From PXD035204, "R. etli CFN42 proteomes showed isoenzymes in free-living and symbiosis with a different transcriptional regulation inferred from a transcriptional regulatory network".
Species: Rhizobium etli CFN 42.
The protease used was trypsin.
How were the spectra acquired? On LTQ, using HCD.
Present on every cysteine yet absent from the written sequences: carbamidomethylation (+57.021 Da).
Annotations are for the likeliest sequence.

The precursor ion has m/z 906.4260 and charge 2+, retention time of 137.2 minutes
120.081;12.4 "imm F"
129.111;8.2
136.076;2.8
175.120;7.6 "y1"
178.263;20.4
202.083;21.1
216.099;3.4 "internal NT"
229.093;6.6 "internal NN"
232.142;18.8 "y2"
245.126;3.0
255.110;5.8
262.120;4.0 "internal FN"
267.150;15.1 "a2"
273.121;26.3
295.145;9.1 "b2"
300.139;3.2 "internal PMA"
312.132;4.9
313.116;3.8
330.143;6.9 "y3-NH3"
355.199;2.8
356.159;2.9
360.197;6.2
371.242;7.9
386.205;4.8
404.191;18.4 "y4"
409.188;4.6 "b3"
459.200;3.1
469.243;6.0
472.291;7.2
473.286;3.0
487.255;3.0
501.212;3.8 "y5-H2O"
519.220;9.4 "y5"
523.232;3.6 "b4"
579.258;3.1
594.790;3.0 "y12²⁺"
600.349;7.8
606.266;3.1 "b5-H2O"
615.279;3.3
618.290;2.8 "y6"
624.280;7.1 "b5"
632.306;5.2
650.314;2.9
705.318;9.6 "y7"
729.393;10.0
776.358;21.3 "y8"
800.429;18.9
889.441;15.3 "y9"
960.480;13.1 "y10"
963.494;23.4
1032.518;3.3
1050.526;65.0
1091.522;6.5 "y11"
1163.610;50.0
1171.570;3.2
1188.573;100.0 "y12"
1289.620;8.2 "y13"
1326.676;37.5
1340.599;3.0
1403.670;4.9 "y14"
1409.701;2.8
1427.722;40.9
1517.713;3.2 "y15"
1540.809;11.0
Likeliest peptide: FFNNTPMAIASVDGDGR - 0.99
Modified residues: none | Molecular formula: C78H118N22O26S | Monoisotopic mass: 1810.8308 Da | Error: +3.6 ppm | Share of listed intensity explained: 43% | Bonds covered: 14 of 16 | From protein: histidine kinase (RHE_CH02326, Q2K7T0) | Order not shown by the fragments: G14-D15
Further peaks fit a co-eluting peptide: NSALTYLSYAEQTPVR/2 at m/z 906.96, with b2 202.083, b3 273.121, y3 371.242, b4 386.205, y4 472.291, b5 487.255, y5 600.349, b6 650.314, y6 729.393, y7 800.429, y8 963.494, y9 1050.526, y10 1163.610, y11 1326.676, y12 1427.722, y13 1540.809